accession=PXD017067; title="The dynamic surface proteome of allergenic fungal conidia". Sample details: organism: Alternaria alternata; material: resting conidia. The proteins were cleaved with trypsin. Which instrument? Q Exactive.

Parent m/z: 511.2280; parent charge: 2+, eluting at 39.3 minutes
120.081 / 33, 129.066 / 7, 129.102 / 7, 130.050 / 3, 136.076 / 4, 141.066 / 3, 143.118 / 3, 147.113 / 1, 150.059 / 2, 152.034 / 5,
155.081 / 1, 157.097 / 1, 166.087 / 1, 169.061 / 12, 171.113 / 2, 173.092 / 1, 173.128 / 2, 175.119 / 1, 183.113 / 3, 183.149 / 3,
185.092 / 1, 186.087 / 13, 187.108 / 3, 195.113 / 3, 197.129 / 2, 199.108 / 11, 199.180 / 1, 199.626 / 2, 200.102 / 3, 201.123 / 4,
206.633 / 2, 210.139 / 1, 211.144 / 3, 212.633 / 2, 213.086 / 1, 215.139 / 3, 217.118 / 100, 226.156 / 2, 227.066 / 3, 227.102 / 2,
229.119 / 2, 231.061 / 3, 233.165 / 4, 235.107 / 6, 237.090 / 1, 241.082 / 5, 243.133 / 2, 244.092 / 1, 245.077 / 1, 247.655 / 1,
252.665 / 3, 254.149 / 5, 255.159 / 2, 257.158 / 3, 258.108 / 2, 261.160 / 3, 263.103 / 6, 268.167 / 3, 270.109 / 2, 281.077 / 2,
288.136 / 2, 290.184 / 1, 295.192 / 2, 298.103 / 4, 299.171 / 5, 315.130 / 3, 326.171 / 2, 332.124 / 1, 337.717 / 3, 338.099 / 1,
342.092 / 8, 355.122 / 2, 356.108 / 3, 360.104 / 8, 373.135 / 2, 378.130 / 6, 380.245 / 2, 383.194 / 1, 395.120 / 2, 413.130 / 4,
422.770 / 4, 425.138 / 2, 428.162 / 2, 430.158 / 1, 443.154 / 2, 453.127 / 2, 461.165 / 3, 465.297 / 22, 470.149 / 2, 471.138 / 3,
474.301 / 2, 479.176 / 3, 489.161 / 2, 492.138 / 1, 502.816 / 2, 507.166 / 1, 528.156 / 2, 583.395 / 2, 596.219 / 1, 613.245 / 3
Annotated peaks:
| m/z | ion |
|---|---|
| 217.118 | y2 |
| 186.087 | b2 |
| 315.130 | b3 |
| 430.158 | b4 |
| 199.108 | y2-H2O |
| 169.061 | b2-NH3 |
| 298.103 | b3-NH3 |
| 413.130 | b4-NH3 |
| 528.156 | b5-NH3 |
| 183.149 | int(LP-CO) |
| 211.144 | int(LP) |
| 227.066 | int(ED-H2O) |
| 231.061 | int(DD) |
| 233.165 | int(FL-CO) |
| 235.107 | int(DF-CO) |
| 245.077 | int(ED) |
| 258.108 | int(QE) |
| 261.160 | int(FL) |
| 263.103 | int(DF) |
| 342.092 | int(EDD-H2O) |
| 355.122 | int(QED-H2O) |
| 360.104 | int(EDD) |
| 373.135 | int(QED) |
| 378.130 | int(DDF) |
| 120.081 | imm(F) |
Peptide: GQEDDFLPT
How sure: probable, 95%
PTMs: none; Chemical formula: C44H64N10O18; Calculated monoisotopic mass: 1020.4400 Da; Bond coverage: 4 of 8; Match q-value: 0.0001; From protein: NAD-specific glutamate dehydrogenase (AA0117_g5163, A0A177DJR7); Position in protein: 455-463; Specificity: one end was not made by the enzyme; Order not shown by the fragments: G1-Q2, D5-L7, P8-T9